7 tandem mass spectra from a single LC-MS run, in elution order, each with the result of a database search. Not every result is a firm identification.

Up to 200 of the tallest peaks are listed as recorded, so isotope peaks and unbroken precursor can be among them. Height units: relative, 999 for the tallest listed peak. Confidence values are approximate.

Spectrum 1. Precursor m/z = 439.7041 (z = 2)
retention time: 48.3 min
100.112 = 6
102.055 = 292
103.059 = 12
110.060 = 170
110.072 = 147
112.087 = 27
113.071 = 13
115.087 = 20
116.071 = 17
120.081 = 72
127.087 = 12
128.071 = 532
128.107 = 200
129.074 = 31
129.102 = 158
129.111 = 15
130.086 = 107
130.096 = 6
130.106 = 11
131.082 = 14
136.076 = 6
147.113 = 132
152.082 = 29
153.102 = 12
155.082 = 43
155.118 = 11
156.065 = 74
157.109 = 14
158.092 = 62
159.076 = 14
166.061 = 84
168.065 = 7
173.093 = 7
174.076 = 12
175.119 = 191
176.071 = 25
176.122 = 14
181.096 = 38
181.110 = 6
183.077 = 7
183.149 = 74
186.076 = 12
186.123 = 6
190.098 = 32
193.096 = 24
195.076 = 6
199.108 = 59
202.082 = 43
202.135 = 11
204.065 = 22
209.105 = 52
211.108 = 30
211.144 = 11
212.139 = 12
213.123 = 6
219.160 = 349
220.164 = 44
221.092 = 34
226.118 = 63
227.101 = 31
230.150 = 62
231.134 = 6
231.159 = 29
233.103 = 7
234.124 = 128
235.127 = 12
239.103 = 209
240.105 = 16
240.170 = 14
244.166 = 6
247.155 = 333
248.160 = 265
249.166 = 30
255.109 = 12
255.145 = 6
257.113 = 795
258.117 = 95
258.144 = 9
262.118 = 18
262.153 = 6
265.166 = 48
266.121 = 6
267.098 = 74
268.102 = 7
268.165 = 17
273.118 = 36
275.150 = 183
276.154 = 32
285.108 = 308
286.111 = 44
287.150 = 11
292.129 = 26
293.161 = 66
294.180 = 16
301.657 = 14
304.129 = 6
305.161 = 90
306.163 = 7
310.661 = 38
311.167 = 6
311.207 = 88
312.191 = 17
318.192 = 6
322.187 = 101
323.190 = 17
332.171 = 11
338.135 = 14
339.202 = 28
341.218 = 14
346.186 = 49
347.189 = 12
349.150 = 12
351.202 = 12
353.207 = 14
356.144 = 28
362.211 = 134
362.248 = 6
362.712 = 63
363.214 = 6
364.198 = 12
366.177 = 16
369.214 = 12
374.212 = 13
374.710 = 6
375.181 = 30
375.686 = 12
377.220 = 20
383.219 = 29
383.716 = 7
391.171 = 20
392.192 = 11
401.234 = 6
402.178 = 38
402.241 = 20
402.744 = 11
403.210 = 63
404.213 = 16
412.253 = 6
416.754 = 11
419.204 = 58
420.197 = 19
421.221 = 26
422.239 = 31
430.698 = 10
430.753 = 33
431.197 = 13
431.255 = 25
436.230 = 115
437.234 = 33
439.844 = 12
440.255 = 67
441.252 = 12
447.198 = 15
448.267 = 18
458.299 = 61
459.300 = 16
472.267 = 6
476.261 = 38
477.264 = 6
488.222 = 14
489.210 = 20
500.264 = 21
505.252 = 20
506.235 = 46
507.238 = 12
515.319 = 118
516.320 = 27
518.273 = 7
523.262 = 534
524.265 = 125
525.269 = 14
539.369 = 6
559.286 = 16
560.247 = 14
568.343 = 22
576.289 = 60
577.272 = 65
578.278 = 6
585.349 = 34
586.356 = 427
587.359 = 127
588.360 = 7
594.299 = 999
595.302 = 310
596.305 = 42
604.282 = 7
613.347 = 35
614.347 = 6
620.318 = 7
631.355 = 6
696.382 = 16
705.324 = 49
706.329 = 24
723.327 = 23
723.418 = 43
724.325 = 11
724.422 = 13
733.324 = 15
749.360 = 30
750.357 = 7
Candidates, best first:
* [Delta:H(2)C(2)]-EEASNFR - 80%
Peaks accounted for:
* 594.299 = y5+
* 257.113 = a2+
* 523.262 = y4+
* 128.071 = a1+
* 595.302 = y5+ M+1
* 285.108 = b2+
* 102.055 = imm(E)
* 175.119 = y1+
* 234.124 = int. NF-CO
* 524.265 = y4+ M+1
* 436.230 = y3+
* 322.187 = y2+
* 258.117 = a2+ M+1
* 305.161 = y2-NH3+
* 156.065 = b1+
* 267.098 = b2-H2O+
* 120.081 = imm(F)
* 577.272 = y5-NH3+
* 158.092 = y1-NH3+
* 576.289 = y5-H2O+
* 419.204 = y3-NH3+
* 705.324 = y6-H2O+
* 506.235 = y4-NH3+
* 286.111 = b2+ M+1
* 202.082 = int. SN
* 596.305 = y5+ M+2
* 273.118 = int. ASN
* 437.234 = y3+ M+1
* 129.074 = a1+ M+1
* 356.144 = b3+
* 112.087 = imm(R-NH3)
* 706.329 = y6-H2O+ M+1
* 505.252 = y4-H2O+
* 262.118 = int. NF
* 323.190 = y2+ M+1
* 176.122 = y1+ M+1
* 159.076 = int. AS
* 131.082 = int. AS-CO
* 525.269 = y4+ M+2
* 338.135 = b3-H2O+
* 157.109 = y1-H2O+
* 255.109 = int. ASN-H2O
* 349.150 = int. SNF
* 235.127 = int. NF-CO M+1
* 507.238 = y4-NH3+ M+1
* 103.059 = imm(E) M+1
* 430.698 = parent-H2O++
* 268.102 = b2-H2O+ M+1
* 306.163 = y2-NH3+ M+1
* 578.278 = y5-NH3+ M+1

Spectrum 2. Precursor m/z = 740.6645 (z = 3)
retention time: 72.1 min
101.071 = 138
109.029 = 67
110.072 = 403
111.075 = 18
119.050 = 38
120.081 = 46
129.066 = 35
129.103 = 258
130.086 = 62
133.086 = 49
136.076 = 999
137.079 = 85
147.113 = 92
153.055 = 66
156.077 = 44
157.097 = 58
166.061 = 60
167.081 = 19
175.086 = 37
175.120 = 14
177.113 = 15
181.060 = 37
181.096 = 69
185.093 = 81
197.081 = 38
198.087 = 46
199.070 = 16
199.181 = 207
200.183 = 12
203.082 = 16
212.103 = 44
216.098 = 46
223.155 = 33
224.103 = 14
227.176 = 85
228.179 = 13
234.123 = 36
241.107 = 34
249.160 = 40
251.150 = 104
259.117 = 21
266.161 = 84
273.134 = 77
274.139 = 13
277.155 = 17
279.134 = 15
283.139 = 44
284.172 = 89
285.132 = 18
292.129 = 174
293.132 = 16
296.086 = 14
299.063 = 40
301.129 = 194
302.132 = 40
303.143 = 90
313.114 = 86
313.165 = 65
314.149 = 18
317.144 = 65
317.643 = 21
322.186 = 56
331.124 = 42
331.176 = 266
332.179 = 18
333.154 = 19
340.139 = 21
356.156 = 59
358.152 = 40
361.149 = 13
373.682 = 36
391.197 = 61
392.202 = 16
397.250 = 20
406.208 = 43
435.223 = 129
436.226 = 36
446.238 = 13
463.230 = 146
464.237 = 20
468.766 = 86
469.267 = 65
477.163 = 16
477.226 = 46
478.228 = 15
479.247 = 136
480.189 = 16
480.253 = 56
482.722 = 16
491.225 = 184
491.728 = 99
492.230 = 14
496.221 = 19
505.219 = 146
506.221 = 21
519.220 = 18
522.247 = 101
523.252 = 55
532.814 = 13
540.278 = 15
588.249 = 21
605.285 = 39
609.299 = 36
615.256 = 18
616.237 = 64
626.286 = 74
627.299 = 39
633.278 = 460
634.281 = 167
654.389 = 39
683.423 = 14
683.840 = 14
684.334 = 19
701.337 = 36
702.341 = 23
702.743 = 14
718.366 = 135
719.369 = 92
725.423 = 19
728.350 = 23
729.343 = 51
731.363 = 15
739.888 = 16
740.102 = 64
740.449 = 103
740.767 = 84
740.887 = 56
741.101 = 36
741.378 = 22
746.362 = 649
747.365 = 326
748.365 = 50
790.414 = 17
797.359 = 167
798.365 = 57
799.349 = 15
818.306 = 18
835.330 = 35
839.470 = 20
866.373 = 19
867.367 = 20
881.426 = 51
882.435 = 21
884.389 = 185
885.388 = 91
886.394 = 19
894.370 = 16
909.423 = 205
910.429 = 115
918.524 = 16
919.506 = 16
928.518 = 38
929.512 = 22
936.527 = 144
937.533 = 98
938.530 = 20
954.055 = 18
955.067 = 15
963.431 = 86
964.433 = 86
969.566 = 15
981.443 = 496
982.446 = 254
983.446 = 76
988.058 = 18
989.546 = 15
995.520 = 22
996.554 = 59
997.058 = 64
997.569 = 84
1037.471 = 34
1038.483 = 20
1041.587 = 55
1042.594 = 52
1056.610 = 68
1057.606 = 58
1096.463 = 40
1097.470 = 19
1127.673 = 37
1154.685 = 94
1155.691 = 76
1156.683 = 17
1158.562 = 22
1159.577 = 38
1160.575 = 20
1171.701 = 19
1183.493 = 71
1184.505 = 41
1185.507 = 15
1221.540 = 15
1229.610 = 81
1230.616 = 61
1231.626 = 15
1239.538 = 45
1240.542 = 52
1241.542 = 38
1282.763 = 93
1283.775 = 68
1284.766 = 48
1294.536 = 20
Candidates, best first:
* HYGFQLYQSDPSGNYGGW[Oxidation]K - 75%
Peaks accounted for:
* 136.076 = imm(Y)
* 746.362 = b6+
* 981.443 = y9+
* 633.278 = b5+
* 110.072 = imm(H)
* 747.365 = b6+ M+1
* 331.176 = y2-H2O+
* 129.103 = y1-H2O+
* 982.446 = y9+ M+1
* 909.423 = b7+
* 301.129 = b2+
* 884.389 = y8+
* 491.225 = y9++
* 292.129 = int. YQ
* 797.359 = y7+
* 634.281 = b5+ M+1
* 463.230 = y4+
* 505.219 = b4+
* 101.071 = imm(Q)
* 718.366 = a6+
* 910.429 = b7+ M+1
* 491.728 = y9++ M+1
* 719.369 = a6+ M+1
* 147.113 = y1+
* 885.388 = y8+ M+1
* 964.433 = y9-H2O+ M+1
* 963.431 = y9-H2O+
* 313.114 = int. QSD-H2O
* 137.079 = imm(Y) M+1
* 185.093 = int. PS
* 273.134 = a2+
* 983.446 = y9+ M+2
* 626.286 = y5+
* 1183.493 = y11+
* 317.144 = b5++
* 130.086 = y1-NH3+
* 356.156 = int. PSGN
* 157.097 = int. PS-CO
* 798.365 = y7+ M+1
* 1240.542 = b10+ M+1
* 729.343 = b6-NH3+
* 881.426 = a7+
* 748.365 = b6+ M+2
* 120.081 = imm(F)
* 216.098 = int. QS
* 477.226 = a4+
* 198.087 = int. QS-H2O
* 1239.538 = b10+
* 406.208 = y3+
* 331.124 = int. QSD
* 1184.505 = y11+ M+1
* 302.132 = b2+ M+1
* 358.152 = b3+
* 1096.463 = y10+
* 249.160 = int. LY-CO
* 605.285 = a5+
* 1241.542 = b10+ M+2
* 373.682 = b6++
* 1037.471 = b8+
* 728.350 = b6-H2O+
* 882.435 = a7+ M+1
* 317.643 = b5++ M+1
* 340.139 = b3-H2O+
* 506.221 = b4+ M+1
* 867.367 = y8-NH3+
* 1038.483 = b8+ M+1
* 464.237 = y4+ M+1
* 1294.536 = y12-NH3+
* 886.394 = y8+ M+2
* 496.221 = int. YGFQ
* 1097.470 = y10+ M+1
* 167.081 = int. PS-H2O
* 866.373 = y8-H2O+
* 333.154 = int. GFQ
* 519.220 = int. PSGNY
* 332.179 = y2-H2O+ M+1
* 111.075 = imm(H) M+1
* 277.155 = int. LY
* 480.189 = int. YGGW[Oxidation]
* 293.132 = int. YQ M+1
* 1185.507 = y11+ M+2
* 1221.540 = b10-H2O+
* 478.228 = a4+ M+1
* 492.230 = y9++ M+2
* 274.139 = a2+ M+1
* 446.238 = int. GFQL

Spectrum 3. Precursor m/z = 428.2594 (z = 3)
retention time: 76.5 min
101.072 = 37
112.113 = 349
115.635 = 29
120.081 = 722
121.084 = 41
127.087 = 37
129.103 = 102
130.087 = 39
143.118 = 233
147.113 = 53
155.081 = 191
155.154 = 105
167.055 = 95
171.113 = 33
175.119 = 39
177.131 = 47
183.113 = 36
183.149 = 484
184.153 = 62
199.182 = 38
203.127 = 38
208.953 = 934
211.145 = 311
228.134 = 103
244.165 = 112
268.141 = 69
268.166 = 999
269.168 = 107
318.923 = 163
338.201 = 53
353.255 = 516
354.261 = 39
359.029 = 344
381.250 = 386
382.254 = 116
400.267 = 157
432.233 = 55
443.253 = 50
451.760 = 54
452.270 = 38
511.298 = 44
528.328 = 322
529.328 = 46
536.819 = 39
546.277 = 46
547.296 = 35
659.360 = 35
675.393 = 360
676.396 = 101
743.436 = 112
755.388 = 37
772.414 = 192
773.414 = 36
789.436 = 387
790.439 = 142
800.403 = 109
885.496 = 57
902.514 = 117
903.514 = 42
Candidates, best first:
* [Delta:H(2)C(2)]-LAGIINFQRPK - 90%
Species: Homo sapiens
Peaks accounted for:
* 268.166 = b3+
* 120.081 = imm(F)
* 353.255 = a4+
* 183.149 = a2+
* 789.436 = y6+
* 381.250 = b4+
* 675.393 = y5+
* 112.113 = a1+
* 528.328 = y4+
* 211.145 = b2+
* 143.118 = int. GI-CO
* 772.414 = y6-NH3+
* 400.267 = y3+
* 790.439 = y6+ M+1
* 902.514 = y7+
* 382.254 = y3-H2O+
* 244.165 = y2+
* 269.168 = b3+ M+1
* 228.134 = int. IN
* 129.103 = y1-H2O+
* 676.396 = y5+ M+1
* 184.153 = a2+ M+1
* 885.496 = y7-NH3+
* 432.233 = int. FQR
* 451.760 = y7++
* 147.113 = y1+
* 338.201 = y5++
* 443.253 = y7-NH3++
* 546.277 = int. NFQR
* 529.328 = y4+ M+1
* 511.298 = y4-NH3+
* 903.514 = y7+ M+1
* 121.084 = imm(F) M+1
* 130.087 = y1-NH3+
* 536.819 = y9++
* 354.261 = a4+ M+1
* 101.072 = imm(Q)
* 773.414 = y6-NH3+ M+1
* 171.113 = int. GI

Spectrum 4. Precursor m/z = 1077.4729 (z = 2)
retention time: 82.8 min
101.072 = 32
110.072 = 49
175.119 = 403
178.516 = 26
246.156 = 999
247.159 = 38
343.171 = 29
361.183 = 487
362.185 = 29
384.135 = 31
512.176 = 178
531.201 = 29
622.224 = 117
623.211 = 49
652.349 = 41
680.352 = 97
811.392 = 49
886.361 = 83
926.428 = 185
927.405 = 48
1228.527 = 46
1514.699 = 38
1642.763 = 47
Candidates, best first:
* GPQLFHMDPSGTFVQC[Trioxidation]DAR - 90%
Formula: C91H136N26O31S2
Species: Homo sapiens
Peaks accounted for:
* 246.156 = y2+
* 361.183 = y3+
* 175.119 = y1+
* 926.428 = b8+
* 512.176 = y4+
* 622.224 = y5-H2O+
* 680.352 = b6+
* 811.392 = b7+
* 623.211 = y5-NH3+
* 110.072 = imm(H)
* 927.405 = y16-H2O++
* 1642.763 = b15+
* 1228.527 = y11+
* 247.159 = y2+ M+1
* 1514.699 = b14+
* 101.072 = imm(Q)
* 384.135 = int. HMD
* 531.201 = int. FHMD
* 343.171 = y3-H2O+
* 362.185 = y3+ M+1

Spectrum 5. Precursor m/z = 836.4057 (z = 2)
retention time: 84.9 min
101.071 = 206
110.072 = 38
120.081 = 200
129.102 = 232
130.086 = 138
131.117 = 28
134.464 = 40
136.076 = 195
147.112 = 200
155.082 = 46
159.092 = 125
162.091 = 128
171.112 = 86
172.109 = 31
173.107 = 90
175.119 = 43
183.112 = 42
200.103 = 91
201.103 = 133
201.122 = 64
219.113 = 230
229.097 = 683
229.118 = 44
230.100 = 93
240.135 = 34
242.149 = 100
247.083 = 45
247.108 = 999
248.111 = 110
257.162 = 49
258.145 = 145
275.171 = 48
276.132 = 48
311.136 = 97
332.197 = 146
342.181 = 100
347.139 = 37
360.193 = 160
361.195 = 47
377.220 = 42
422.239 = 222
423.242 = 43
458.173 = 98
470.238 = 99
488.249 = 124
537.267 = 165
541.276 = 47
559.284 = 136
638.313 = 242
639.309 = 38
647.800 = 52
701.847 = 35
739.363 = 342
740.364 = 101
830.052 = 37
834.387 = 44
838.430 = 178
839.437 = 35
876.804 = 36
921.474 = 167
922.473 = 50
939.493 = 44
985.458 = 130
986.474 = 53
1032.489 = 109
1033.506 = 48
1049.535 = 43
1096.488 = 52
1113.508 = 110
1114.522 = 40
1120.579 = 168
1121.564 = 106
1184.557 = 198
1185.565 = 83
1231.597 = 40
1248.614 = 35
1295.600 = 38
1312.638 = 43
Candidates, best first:
* [Acetyl]-FGIQAQM[Oxidation]VTTDFQK - 70%
Peaks accounted for:
* 247.108 = b2+
* 229.097 = b2-H2O+
* 739.363 = y6+
* 638.313 = y5+
* 129.102 = y1-H2O+
* 219.113 = a2+
* 422.239 = y3+
* 101.071 = imm(Q)
* 147.112 = y1+
* 120.081 = imm(F)
* 1184.557 = y10+
* 838.430 = y7+
* 537.267 = y4+
* 360.193 = b3+
* 332.197 = a3+
* 258.145 = y2-NH3+
* 130.086 = y1-NH3+
* 559.284 = b5+
* 985.458 = y8+
* 162.091 = a1+
* 488.249 = b4+
* 248.111 = b2+ M+1
* 1113.508 = y9+
* 740.364 = y6+ M+1
* 242.149 = int. IQ
* 342.181 = b3-H2O+
* 470.238 = b4-H2O+
* 230.100 = b2-H2O+ M+1
* 200.103 = int. QA
* 171.112 = int. GI
* 1185.565 = y10+ M+1
* 201.122 = int. VT
* 647.800 = y11-H2O++
* 1096.488 = y9-NH3+
* 257.162 = y2-H2O+
* 275.171 = y2+
* 276.132 = int. FQ
* 361.195 = b3+ M+1
* 541.276 = b5-H2O+
* 834.387 = b7+
* 423.242 = y3+ M+1
* 183.112 = int. VT-H2O
* 1295.600 = y11-NH3+
* 347.139 = int. AQM[Oxidation]
* 839.437 = y7+ M+1
* 1248.614 = y11-CH4SO+
* 172.109 = int. QA-CO

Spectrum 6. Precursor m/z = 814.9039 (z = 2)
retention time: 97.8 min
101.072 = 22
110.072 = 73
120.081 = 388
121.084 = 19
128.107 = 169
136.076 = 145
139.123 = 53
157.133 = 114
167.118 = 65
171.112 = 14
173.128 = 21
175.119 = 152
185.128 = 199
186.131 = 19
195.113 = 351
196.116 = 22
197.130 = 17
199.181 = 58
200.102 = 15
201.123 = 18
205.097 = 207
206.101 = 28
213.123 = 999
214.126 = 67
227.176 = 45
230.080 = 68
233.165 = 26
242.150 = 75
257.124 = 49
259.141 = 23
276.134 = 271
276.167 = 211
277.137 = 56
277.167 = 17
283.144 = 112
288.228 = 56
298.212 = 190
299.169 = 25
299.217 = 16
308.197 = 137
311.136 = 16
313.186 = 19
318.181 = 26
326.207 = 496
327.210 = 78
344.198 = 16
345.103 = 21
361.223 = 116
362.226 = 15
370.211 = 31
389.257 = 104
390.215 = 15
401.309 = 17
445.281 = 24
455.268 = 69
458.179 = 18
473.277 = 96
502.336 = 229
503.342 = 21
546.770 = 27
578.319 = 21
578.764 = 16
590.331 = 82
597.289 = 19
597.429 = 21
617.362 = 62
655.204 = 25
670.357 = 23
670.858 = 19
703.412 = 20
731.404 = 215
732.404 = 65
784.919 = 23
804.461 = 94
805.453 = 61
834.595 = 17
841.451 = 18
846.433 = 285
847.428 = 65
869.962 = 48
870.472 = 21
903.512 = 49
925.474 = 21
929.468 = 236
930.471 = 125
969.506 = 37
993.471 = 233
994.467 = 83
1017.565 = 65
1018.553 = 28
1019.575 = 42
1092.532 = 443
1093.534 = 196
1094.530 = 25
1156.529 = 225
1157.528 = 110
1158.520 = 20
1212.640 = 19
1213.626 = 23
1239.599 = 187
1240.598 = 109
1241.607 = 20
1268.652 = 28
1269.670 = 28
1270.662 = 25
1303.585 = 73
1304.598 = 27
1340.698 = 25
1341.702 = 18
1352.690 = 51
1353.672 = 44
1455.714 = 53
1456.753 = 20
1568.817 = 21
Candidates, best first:
* [Acetyl]-IGLFYM[Oxidation]DNDLITR - 80%
Peaks accounted for:
* 213.123 = b2+
* 326.207 = b3+
* 1092.532 = y9-CH4SO+
* 120.081 = imm(F)
* 195.113 = b2-H2O+
* 846.433 = y7+
* 929.468 = y8-CH4SO+
* 993.471 = y8+
* 502.336 = y4+
* 1156.529 = y9+
* 731.404 = y6+
* 276.167 = y2+
* 185.128 = a2+
* 1093.534 = y9-CH4SO+ M+1
* 298.212 = a3+
* 1239.599 = y10-CH4SO+
* 128.107 = a1+
* 175.119 = y1+
* 136.076 = imm(Y)
* 308.197 = b3-H2O+
* 930.471 = y8-CH4SO+ M+1
* 283.144 = int. FY-CO
* 1157.528 = y9+ M+1
* 1240.598 = y10-CH4SO+ M+1
* 473.277 = b4+
* 994.467 = y8+ M+1
* 327.210 = b3+ M+1
* 455.268 = b4-H2O+
* 214.126 = b2+ M+1
* 732.404 = y6+ M+1
* 617.362 = y5+
* 199.181 = int. LI-CO
* 1352.690 = y11-CH4SO+
* 227.176 = int. LI
* 546.770 = y9-CH4SO++
* 318.181 = int. GLF
* 1094.530 = y9-CH4SO+ M+2
* 445.281 = a4+
* 259.141 = y2-NH3+
* 196.116 = b2-H2O+ M+1
* 503.342 = y4+ M+1
* 345.103 = int. DND
* 1241.607 = y10-CH4SO+ M+2
* 121.084 = imm(F) M+1
* 186.131 = a2+ M+1
* 277.167 = y2+ M+1
* 578.764 = y9++
* 311.136 = int. FY
* 299.217 = a3+ M+1
* 171.112 = int. GL

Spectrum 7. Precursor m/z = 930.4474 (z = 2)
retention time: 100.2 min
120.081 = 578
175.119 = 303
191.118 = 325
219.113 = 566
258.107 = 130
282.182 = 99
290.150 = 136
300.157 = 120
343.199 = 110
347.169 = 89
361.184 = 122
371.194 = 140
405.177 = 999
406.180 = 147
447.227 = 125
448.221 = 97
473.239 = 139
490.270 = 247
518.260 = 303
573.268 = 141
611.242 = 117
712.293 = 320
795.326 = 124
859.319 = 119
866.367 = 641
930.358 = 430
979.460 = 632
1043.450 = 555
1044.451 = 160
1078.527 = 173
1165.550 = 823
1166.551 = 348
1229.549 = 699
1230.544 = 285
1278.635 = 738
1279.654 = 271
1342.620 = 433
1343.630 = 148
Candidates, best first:
* FAADIISVLAM[Oxidation]TM[Dioxidation]SGER - 90%
Formula: C78H130N20O28S2
Species: Homo sapiens
Peaks accounted for:
* 405.177 = b4+
* 1165.550 = y11-CH4SO+
* 1278.635 = y12-CH4SO+
* 1229.549 = y11+
* 866.367 = y8-CH4SO+
* 120.081 = imm(F)
* 219.113 = b2+
* 1043.450 = y9+
* 1342.620 = y12+
* 1166.551 = y11-CH4SO+ M+1
* 191.118 = a2+
* 712.293 = y6+
* 175.119 = y1+
* 518.260 = b5+
* 1230.544 = y11+ M+1
* 1044.451 = y9+ M+1
* 1343.630 = y12+ M+1
* 406.180 = b4+ M+1
* 371.194 = int. AADI
* 290.150 = b3+
* 258.107 = int. AAD
* 795.326 = y7-CH4SO+
* 361.184 = y3+
* 300.157 = int. ADI
* 611.242 = y5+

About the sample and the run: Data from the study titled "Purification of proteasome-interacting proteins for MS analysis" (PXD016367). The sample was sourced from Homo sapiens. The digestion used trypsin. The mass spectrometer used was Q Exactive, with HCD as the fragmentation method.